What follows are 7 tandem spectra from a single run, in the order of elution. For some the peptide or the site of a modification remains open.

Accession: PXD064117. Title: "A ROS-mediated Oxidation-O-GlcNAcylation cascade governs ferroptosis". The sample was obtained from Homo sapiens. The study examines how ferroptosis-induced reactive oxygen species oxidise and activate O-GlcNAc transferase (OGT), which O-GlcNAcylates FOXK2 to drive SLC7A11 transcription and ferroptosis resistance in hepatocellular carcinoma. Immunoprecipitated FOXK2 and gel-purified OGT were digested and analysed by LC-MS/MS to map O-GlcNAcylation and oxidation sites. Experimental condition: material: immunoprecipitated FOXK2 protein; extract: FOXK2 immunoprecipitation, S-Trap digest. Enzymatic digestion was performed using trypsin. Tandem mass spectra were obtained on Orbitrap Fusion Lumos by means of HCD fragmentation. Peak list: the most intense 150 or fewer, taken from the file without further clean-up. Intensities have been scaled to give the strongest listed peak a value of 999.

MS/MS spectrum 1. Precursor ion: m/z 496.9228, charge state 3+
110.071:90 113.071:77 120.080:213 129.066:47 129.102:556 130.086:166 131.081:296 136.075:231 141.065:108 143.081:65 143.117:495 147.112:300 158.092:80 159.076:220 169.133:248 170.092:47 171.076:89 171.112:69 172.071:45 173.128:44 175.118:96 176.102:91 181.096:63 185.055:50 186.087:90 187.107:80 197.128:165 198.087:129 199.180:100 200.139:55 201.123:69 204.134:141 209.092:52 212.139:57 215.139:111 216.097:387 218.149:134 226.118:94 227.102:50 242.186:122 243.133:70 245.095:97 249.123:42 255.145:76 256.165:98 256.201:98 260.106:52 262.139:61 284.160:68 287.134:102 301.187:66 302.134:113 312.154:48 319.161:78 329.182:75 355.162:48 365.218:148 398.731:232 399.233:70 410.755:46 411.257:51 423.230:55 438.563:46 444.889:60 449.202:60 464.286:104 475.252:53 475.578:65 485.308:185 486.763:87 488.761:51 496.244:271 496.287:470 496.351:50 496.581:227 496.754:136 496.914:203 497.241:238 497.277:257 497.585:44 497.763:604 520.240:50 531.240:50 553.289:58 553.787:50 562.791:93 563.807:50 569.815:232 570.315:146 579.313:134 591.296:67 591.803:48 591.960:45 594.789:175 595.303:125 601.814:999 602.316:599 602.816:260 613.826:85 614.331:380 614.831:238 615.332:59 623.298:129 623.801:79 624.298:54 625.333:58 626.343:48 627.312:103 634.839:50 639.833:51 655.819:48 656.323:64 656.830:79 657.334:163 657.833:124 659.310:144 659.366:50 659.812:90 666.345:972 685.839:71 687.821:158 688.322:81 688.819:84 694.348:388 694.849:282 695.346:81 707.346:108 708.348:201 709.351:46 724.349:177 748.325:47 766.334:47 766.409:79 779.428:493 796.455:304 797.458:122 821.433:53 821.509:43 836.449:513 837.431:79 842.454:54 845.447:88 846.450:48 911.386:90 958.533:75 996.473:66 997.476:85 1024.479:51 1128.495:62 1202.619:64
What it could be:
1) TGQPM[+15.9949]IHIYLD[+57.0215]K: more likely than not
Peaks accounted for:
- imm H, 110.071
- y_1-H2O, 129.102
- y_1-NH3, 130.086
- a_2, 131.081
- imm Y, 136.075
- b_2-H2O, 141.065
- y_1, 147.112
- b_2, 159.076
- b_3, 287.134
- y_2-NH3, 302.134
- y_2, 319.161
- y_6^2, 423.230
- YLD[+57.0215] internal, 449.202
- y_8^2, 553.289
- y_8^2+i, 553.787
- y_9-CH4SO^2, 569.815
- y_9-CH4SO^2+i, 570.315
- y_4, 595.303
- y_9^2, 601.814
- y_9^2+i, 602.316
- y_9^2+2i, 602.816
- y_10-H2O^2, 656.830
- y_10-NH3^2, 657.334
- y_10-NH3^2+i, 657.833
- y_11-NH3^2, 685.839
- y_11^2, 694.348
- y_11^2+i, 694.849
- y_11^2+2i, 695.346
- y_6, 845.447
- y_6+i, 846.450
- y_7, 958.533
- y_9, 1202.619

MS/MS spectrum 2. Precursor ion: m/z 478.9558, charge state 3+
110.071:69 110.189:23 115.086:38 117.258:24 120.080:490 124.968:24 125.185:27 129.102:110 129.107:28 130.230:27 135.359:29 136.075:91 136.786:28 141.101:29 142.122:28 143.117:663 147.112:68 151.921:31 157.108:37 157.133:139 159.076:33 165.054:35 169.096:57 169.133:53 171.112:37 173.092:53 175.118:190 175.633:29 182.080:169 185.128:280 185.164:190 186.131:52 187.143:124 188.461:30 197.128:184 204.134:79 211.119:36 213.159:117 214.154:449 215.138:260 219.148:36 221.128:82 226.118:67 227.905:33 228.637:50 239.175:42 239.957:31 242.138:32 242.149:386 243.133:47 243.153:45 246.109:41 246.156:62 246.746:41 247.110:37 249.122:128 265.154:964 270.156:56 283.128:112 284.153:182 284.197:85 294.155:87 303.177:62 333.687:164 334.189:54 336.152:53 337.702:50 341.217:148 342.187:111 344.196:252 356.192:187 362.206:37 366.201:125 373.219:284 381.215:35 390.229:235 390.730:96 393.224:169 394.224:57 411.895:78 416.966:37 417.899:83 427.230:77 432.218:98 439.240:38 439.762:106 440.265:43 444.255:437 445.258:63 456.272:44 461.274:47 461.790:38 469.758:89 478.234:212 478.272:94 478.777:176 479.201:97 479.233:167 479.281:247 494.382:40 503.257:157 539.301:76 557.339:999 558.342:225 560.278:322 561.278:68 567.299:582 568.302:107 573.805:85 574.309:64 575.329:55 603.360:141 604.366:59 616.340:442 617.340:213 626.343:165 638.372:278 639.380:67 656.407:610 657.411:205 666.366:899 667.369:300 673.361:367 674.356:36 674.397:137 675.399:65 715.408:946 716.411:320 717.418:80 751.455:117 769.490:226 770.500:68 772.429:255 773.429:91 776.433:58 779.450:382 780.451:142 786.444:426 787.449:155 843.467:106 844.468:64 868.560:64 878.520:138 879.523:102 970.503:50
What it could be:
1) [+57.0215]-GRAPQVLVLAPTR: about even
Peaks accounted for:
- y_1-H2O, 157.108
- y_1, 175.118
- b_4-H2O^2, 211.119
- b_5^2, 284.153
- VLA internal, 284.197
- b_6^2, 333.687
- b_6^2+i, 334.189
- QVL internal, 341.217
- b_3, 342.187
- y_3-NH3, 356.192
- y_3, 373.219
- b_7^2, 390.229
- b_7^2+i, 390.730
- y_4-NH3, 427.230
- b_4, 439.240
- b_8^2, 439.762
- b_8^2+i, 440.265
- y_4, 444.255
- y_4+i, 445.258
- a_5, 539.301
- y_5, 557.339
- y_5+i, 558.342
- b_5, 567.299
- b_5+i, 568.302
- a_6, 638.372
- a_6+i, 639.380
- y_6, 656.407
- y_6+i, 657.411
- b_6, 666.366
- b_6+i, 667.369
- a_7, 751.455
- y_7, 769.490
- y_7+i, 770.500
- b_7, 779.450
- b_7+i, 780.451
- y_8, 868.560
- b_8, 878.520
- b_8+i, 879.523

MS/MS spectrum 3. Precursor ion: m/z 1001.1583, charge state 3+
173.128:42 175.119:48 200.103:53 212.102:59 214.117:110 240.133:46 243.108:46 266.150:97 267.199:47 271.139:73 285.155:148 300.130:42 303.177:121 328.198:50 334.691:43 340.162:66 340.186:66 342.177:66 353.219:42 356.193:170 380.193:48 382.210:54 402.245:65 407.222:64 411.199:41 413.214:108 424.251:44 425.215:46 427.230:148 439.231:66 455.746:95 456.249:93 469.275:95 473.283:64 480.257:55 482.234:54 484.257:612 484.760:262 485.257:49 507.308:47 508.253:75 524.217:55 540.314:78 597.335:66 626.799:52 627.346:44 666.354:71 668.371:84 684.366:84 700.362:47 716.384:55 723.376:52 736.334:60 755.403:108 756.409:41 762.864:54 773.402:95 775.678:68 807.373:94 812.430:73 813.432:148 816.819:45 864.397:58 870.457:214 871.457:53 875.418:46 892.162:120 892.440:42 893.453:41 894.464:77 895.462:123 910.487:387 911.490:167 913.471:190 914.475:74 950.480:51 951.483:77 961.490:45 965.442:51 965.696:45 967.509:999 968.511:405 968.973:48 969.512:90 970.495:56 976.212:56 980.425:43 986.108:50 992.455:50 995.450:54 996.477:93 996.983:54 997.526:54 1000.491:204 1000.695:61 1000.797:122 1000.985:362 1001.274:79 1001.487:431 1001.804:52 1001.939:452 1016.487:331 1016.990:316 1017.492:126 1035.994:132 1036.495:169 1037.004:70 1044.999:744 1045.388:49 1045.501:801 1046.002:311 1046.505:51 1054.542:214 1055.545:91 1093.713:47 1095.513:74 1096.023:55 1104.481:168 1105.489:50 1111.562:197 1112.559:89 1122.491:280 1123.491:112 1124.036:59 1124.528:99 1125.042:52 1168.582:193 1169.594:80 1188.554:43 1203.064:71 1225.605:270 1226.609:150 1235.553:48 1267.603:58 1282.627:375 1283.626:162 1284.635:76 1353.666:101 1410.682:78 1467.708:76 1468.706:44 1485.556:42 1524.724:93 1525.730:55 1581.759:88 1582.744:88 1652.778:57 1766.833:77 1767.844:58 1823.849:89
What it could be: no confident match

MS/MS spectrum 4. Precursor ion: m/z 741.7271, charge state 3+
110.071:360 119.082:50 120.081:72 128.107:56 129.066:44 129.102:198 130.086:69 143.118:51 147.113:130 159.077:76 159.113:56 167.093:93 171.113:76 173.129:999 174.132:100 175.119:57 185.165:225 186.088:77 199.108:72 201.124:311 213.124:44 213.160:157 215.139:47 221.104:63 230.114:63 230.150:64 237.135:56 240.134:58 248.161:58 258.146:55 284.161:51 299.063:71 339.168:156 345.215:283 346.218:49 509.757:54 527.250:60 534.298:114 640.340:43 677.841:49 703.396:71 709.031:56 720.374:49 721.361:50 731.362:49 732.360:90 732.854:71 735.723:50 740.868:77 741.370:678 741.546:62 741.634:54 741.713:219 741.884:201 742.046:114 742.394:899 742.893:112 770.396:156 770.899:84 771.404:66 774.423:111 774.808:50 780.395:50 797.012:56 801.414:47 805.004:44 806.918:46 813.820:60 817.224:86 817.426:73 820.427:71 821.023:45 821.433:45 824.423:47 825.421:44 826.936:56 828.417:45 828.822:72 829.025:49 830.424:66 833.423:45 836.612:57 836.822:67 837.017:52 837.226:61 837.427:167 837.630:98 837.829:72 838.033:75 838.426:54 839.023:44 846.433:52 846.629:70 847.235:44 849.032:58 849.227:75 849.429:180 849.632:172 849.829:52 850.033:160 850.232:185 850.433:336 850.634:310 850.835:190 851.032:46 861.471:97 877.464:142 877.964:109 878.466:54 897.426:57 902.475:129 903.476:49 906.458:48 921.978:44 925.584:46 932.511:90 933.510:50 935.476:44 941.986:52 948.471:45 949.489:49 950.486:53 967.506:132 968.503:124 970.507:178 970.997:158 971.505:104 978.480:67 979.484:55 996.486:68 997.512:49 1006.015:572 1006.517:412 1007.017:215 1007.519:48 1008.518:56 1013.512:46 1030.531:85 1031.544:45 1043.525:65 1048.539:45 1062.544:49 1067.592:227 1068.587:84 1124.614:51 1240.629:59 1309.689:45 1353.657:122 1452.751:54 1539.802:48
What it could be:
1) VLAGETLSVND[+57.0215]PPDVLDRQK: more likely than not
Peaks accounted for:
- y_1-H2O, 129.102
- y_1-NH3, 130.086
- y_1, 147.113
- a_2, 185.165
- b_2, 213.160
- y_2-NH3, 258.146
- y_9^2, 534.298
- precursor-H2O^3, 735.723
- y_13^2, 770.396
- y_13^2+i, 770.899
- y_13^2+2i, 771.404
- y_14^2, 826.936
- y_15^2, 877.464
- y_15^2+i, 877.964
- y_15^2+2i, 878.466
- y_16^2, 941.986
- b_10-NH3, 967.506
- b_10-NH3+i, 968.503
- y_17^2, 970.507
- y_18-NH3^2, 997.512
- y_18^2, 1006.015
- y_18^2+i, 1006.517
- y_18^2+2i, 1007.017
- y_18^2+3i, 1007.519
- b_19-NH3^2, 1030.531
- y_19^2, 1062.544
- y_9, 1067.592
- y_9+i, 1068.587
- y_12, 1452.751
- y_13, 1539.802

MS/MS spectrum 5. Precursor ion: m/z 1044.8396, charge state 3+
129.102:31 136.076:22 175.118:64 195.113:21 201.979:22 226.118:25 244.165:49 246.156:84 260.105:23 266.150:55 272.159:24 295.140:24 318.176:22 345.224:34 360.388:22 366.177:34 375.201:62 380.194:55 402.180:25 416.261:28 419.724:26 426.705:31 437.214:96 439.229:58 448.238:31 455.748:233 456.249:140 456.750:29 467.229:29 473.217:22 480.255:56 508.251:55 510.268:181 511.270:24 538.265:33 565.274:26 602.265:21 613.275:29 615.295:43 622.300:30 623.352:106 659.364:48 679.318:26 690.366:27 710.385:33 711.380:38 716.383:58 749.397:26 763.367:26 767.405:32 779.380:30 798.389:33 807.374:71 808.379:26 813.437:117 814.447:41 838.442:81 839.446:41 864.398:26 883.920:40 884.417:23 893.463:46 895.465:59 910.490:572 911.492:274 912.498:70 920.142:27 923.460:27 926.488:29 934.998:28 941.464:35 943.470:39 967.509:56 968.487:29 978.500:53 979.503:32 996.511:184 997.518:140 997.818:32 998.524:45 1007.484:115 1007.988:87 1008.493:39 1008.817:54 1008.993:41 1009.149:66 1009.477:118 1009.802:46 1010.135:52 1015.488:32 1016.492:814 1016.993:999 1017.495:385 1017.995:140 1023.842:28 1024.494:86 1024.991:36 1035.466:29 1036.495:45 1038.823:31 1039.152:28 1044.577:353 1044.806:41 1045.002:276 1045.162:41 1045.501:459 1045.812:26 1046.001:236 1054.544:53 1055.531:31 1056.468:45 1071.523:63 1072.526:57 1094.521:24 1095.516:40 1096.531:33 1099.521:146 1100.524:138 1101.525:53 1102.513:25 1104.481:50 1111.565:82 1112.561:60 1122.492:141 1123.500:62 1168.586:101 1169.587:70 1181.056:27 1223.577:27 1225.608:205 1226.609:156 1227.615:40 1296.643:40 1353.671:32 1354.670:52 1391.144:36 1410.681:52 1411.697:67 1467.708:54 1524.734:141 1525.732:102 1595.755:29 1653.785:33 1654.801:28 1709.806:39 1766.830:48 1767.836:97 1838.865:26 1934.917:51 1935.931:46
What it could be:
1) [+57.0215]-MAAAAAALSGAGTPPAGGGAGGGGAGGGGSPPGGWAVAR: about even
2) M[+57.0215]AAAAAALSGAGTPPAGGGAGGGGAGGGGSPPGGWAVAR: less likely
Localization is not certain.
Peaks accounted for for the first candidate:
- y_1, 175.118
- PP internal, 195.113
- PAG internal, 226.118
- y_2, 246.156
- b_2, 260.105
- PPA internal, 266.150
- ALS internal, 272.159
- y_3, 345.224
- PPAGG internal, 380.194
- b_4, 402.180
- y_4, 416.261
- PPAGGG internal, 437.214
- y_9^2, 455.748
- y_9^2+i, 456.249
- y_9^2+2i, 456.750
- b_5, 473.217
- b_7, 615.295
- y_6, 659.364
- y_7, 716.383
- y_20^2, 798.389
- y_8, 813.437
- y_8+i, 814.447
- y_23^2, 883.920
- y_23^2+i, 884.417
- y_9-NH3, 893.463
- y_9, 910.490
- y_9+i, 911.492
- y_9+2i, 912.498
- b_11, 943.470
- y_26-H2O^2, 1007.484
- y_26-H2O^2+i, 1007.988
- y_26-H2O^2+2i, 1008.493
- y_26-H2O^2+3i, 1008.993
- y_26^2, 1016.492
- y_26^2+i, 1016.993
- y_26^2+2i, 1017.495
- y_26^2+3i, 1017.995
- y_11, 1054.544
- y_28^2, 1095.516
- y_12, 1111.565
- y_12+i, 1112.561
- y_13, 1168.586
- y_13+i, 1169.587
- y_14, 1225.608
- y_14+i, 1226.609
- y_14+2i, 1227.615
- y_15, 1296.643
- y_16, 1353.671
- y_16+i, 1354.670
- y_17, 1410.681
- y_18, 1467.708
- y_19, 1524.734
- y_19+i, 1525.732
- y_20, 1595.755
- y_22, 1709.806
- y_23, 1766.830
- y_23+i, 1767.836
- y_25, 1934.917
- y_25+i, 1935.931

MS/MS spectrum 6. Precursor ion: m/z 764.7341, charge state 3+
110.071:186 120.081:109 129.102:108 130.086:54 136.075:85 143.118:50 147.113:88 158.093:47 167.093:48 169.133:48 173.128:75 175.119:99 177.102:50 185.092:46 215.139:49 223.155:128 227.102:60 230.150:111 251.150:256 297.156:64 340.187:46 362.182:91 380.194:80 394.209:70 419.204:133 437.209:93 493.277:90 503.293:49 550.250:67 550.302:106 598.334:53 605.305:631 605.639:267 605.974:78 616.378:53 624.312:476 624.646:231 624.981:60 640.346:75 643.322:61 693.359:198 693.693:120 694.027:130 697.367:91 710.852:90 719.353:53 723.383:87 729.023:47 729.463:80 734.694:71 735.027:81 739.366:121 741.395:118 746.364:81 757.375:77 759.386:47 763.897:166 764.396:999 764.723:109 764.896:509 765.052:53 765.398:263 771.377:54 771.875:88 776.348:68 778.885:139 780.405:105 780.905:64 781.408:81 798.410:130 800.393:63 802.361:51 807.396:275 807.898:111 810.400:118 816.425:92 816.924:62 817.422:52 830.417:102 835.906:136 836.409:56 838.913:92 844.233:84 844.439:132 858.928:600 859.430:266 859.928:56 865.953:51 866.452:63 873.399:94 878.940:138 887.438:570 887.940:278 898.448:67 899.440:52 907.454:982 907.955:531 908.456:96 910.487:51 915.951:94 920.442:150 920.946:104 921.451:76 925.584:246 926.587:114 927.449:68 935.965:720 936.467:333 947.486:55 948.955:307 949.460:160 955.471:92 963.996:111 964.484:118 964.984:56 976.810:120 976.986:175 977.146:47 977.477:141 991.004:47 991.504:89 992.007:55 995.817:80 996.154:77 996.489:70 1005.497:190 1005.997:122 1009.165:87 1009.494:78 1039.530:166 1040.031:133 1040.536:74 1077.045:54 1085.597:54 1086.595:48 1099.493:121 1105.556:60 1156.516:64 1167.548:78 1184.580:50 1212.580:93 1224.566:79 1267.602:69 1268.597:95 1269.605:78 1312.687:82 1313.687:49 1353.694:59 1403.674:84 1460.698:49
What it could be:
1) ITPSYVAFTPEGE[+57.0215]RLIGDAAK: less likely
2) ITPSYVAFTPEGERLIGD[+57.0215]AAK: less likely
3) ITPSYVAFTPE[+57.0215]GERLIGDAAK: less likely
Localization is not certain.
Peaks accounted for for the first candidate:
- imm F, 120.081
- y_1-H2O, 129.102
- y_1-NH3, 130.086
- imm Y, 136.075
- y_1, 147.113
- b_2, 215.139
- y_19^3, 693.359
- y_19^3+i, 693.693
- y_19^3+2i, 694.027
- y_15^2, 816.425
- y_15^2+i, 816.924
- y_15^2+2i, 817.422
- y_16^2, 865.953
- y_16^2+i, 866.452
- y_17^2, 947.486
- y_18^2, 991.004
- y_18^2+i, 991.504
- y_18^2+2i, 992.007
- y_19^2, 1039.530
- y_19^2+i, 1040.031
- y_19^2+2i, 1040.536
- y_12, 1312.687
- y_12+i, 1313.687

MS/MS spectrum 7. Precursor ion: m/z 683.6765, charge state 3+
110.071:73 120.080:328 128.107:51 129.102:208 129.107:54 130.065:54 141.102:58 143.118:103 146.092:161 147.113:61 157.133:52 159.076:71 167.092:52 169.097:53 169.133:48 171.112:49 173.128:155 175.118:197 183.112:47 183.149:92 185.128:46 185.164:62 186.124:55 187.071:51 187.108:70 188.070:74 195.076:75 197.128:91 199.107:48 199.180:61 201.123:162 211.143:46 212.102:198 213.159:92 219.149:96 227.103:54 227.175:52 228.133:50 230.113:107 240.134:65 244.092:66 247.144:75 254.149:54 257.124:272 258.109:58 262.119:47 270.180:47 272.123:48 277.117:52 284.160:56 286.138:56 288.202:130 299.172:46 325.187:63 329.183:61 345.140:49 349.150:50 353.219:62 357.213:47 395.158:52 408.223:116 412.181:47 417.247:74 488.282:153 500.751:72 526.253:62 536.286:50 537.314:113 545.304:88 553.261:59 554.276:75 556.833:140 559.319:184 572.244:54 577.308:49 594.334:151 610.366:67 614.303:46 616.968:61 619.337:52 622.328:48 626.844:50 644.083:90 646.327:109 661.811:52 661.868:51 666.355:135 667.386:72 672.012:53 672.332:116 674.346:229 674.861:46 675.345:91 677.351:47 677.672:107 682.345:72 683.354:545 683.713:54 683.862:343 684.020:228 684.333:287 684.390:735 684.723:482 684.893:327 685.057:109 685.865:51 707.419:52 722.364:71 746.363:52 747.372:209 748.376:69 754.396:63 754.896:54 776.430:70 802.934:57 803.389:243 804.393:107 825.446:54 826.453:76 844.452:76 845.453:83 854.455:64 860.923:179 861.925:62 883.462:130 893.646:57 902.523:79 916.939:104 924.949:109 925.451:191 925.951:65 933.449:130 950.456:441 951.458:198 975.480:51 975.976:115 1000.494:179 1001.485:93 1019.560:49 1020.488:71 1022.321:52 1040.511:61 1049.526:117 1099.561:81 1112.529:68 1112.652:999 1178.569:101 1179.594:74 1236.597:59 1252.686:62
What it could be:
1) VTQD[+57.0215]ELKEVFEDAAEIR: less likely
2) VTQDE[+57.0215]LKEVFEDAAEIR: less likely
3) VTQDELK[+57.0215]EVFEDAAEIR: less likely
Localization is not certain.
Peaks accounted for for the first candidate:
- imm F, 120.080
- a_2, 173.128
- y_1, 175.118
- b_2-H2O, 183.112
- b_2, 201.123
- DAA internal, 258.109
- AAE internal, 272.123
- y_2, 288.202
- b_3, 329.183
- KEV internal, 357.213
- y_3, 417.247
- y_4, 488.282
- b_8^2, 500.751
- y_5, 559.319
- y_15^3, 616.968
- y_6, 674.346
- y_6+i, 675.345
- precursor-H2O^3, 677.672
- y_7, 803.389
- y_7+i, 804.393
- y_14^2, 860.923
- y_15^2, 924.949
- y_15^2+i, 925.451
- y_15^2+2i, 925.951
- y_8, 950.456
- y_8+i, 951.458
- y_16^2, 975.480
- y_16^2+i, 975.976
- b_8, 1000.494
- y_9, 1049.526
- b_9, 1099.561
- y_10, 1178.569